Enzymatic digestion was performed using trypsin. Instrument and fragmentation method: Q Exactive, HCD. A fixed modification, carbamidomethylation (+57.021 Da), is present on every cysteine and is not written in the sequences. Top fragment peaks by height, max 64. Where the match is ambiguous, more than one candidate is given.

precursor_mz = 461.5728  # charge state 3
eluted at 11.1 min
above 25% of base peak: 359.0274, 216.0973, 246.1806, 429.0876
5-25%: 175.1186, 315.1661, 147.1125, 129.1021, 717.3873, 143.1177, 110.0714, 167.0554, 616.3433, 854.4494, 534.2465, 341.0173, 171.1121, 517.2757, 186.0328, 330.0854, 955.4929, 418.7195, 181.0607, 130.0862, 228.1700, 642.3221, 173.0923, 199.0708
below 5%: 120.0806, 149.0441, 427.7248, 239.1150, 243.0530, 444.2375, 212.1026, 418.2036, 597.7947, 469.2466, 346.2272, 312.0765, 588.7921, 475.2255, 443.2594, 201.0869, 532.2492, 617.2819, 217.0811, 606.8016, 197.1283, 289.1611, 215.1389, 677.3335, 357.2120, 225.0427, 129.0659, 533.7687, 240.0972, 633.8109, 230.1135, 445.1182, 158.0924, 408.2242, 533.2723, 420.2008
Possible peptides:
* VAEQTHTVVQDR (confidence 0.99)
Chemical formula: C57H95N19O21
Theoretical neutral mass: 1381.6950 Da
Backbone bonds with an ion: 9 of 11
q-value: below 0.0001
Neutral mass: 1381.697 Da
Order not shown by the fragments: E3-Q4, Q10-D11
Labelled peaks:
imm H 110.0714
a2 143.1177
y1-NH3 158.0924
b2 171.1121
y1 175.1186
y3 418.2036
y7-H2O++ 418.7195
y7++ 427.7248
y8-H2O++ 469.2466
y4 517.2757
y9-H2O++ 533.2723
y9-NH3++ 533.7687
y10-H2O++ 597.7947
y10++ 606.8016
y5 616.3433
y11-NH3++ 633.8109
y11++ 642.3221
y6 717.3873
y7 854.4494
y8 955.4929